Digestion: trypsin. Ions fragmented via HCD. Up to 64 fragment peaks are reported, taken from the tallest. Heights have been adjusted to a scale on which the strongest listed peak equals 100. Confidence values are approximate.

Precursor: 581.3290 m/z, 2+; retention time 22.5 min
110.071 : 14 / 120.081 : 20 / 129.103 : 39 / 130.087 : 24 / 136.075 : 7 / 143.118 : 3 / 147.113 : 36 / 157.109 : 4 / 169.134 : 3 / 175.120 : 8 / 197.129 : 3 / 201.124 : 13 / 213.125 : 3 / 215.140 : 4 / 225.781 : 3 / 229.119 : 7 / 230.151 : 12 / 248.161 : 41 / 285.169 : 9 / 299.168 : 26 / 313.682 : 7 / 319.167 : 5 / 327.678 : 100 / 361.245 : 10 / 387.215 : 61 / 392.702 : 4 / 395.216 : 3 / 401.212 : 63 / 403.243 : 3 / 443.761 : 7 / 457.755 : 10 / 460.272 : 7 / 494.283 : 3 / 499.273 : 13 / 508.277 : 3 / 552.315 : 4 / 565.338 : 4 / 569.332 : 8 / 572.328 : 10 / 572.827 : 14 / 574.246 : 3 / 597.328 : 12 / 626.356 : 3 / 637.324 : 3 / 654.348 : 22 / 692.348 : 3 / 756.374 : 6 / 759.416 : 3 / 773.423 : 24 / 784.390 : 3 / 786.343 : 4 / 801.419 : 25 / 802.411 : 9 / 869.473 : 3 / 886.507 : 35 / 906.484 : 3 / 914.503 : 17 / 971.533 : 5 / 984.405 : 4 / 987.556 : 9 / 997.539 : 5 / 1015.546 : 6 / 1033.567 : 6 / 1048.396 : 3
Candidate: RVFGHGFLTK, near certain, 99%
Modified residues: none; Formula: C55H84N16O12; Theoretical neutral mass: 1160.6455 Da; Precursor error: -1.7 ppm; Intensity explained: 77%; Cleavages seen: 8 of 9; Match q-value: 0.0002; Neutral mass: 1160.643 Da; Order not fixed by the main ion series: R1-V2
Assigned peaks: H immonium = 110.071 | F immonium = 120.081 | y1-H2O = 129.103 | y1-NH3 = 130.087 | y1 = 147.113 | internal LT-H2O = 197.129 | internal LT = 215.140 | y2-H2O = 230.151 | y2 = 248.161 | b5 2+ = 299.168 | b6-NH3 2+ = 319.167 | b6 2+ = 327.678 | y3 = 361.245 | b7-NH3 2+ = 392.702 | b7 2+ = 401.212 | b3 = 403.243 | b8 2+ = 457.755 | b4 = 460.272 | b9-H2O 2+ = 499.273 | b9 2+ = 508.277 | y5 = 565.338 | a5 = 569.332 | p-H2O 2+ = 572.328 | p-H2O 2+ 13C = 572.827 | b5 = 597.328 | a6 = 626.356 | b6-NH3 = 637.324 | b6 = 654.348 | y7 = 759.416 | a7 = 773.423 | b7-NH3 = 784.390 | b7 = 801.419 | a8 = 886.507 | y8 = 906.484 | b8 = 914.503 | a9 = 987.556 | b9-H2O = 997.539 | b9 = 1015.546